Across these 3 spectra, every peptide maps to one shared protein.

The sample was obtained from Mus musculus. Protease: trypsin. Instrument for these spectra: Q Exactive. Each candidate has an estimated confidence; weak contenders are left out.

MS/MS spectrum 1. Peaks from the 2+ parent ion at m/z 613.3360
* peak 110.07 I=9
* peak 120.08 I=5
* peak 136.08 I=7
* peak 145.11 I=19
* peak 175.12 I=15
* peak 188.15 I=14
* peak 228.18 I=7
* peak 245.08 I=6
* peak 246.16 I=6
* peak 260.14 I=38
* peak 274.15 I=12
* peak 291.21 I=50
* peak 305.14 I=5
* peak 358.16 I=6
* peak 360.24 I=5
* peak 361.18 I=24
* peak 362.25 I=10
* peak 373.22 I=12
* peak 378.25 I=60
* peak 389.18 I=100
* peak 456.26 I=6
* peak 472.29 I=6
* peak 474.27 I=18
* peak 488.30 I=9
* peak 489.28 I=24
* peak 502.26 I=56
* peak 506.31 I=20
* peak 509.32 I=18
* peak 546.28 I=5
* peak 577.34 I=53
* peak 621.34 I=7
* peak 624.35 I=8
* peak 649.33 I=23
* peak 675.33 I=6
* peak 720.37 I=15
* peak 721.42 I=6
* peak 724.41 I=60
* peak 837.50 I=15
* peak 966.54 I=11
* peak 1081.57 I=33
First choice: [+144.1021]-DEIFAQSK[+144.1021] - 99%
Identified fragments:
389.18	b2
378.25	y2
724.41	y5
502.26	b3
577.34	y4
291.21	y1
260.14	b1
361.18	a2
489.28	y3-17
649.33	b4
506.31	y3
145.11	intact tag
474.27	a3
837.50	y6
720.37	b5
966.54	y7
488.30	y3-18
621.34	a4
120.08	F immonium
360.24	y2-18

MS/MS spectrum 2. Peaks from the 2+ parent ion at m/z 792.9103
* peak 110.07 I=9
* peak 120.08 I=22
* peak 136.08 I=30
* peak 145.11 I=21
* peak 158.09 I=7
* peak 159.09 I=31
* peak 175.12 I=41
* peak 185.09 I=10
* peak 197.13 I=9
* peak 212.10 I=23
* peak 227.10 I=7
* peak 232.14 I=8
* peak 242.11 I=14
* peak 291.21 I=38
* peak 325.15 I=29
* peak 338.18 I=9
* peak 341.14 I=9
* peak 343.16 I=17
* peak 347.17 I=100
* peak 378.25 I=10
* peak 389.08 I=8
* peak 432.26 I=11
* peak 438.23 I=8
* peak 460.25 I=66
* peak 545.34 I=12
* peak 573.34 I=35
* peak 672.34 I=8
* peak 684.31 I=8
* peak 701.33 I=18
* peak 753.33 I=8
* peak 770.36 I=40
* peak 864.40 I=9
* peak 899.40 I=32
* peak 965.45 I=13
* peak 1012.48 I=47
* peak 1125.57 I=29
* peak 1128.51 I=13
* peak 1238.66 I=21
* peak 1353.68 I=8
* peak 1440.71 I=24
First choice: [+144.1021]-SDLLLEGFNNYR - 99%
Identified fragments:
347.17	b2
460.25	b3
1012.48	y8
175.12	y1
770.36	y6
573.34	b4
899.40	y7
136.08	Y immonium
1125.57	y9
120.08	F immonium
145.11	intact tag
1238.66	y10
545.34	a4
432.26	a3
338.18	y2
232.14	b1
1353.68	y11
753.33	y6-17
158.09	y1-17

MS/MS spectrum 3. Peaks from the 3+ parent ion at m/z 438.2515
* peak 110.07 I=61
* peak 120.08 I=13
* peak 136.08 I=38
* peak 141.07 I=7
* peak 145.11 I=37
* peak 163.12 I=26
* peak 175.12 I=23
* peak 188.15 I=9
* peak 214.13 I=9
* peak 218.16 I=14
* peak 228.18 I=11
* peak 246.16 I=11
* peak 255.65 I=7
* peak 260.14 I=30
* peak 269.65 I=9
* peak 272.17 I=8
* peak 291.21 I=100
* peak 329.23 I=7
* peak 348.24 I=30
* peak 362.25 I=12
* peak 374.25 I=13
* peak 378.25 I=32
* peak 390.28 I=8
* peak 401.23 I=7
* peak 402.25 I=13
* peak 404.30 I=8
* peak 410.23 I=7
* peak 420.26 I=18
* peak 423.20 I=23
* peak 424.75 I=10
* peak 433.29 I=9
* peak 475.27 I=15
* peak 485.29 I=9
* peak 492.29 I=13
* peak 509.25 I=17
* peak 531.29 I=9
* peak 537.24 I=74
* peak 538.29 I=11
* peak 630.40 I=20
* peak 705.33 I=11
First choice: [+144.1021]-HQQLLEEK[+144.1021] - 98%
Identified fragments:
291.21	y1
110.07	H immonium
145.11	intact tag
420.26	y2
402.25	y2-18
538.29	b3
531.29	y3-18
269.65	b3^2
410.23	b2

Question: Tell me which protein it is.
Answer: Myosin-10 (Myh10, Q61879).